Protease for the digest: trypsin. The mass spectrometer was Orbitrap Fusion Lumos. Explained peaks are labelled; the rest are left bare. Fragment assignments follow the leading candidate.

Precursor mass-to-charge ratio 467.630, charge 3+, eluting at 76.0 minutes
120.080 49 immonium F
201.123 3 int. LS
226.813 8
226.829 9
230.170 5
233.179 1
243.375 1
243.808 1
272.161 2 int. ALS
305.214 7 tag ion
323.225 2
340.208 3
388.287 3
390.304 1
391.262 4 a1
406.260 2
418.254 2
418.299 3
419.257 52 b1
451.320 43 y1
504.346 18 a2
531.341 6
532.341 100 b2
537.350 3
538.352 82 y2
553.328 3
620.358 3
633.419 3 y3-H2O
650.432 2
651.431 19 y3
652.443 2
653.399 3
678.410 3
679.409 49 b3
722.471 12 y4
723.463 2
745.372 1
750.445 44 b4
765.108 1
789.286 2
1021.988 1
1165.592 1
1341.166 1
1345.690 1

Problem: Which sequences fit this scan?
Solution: [TMTpro]-NLFALSK[TMTpro] [98%]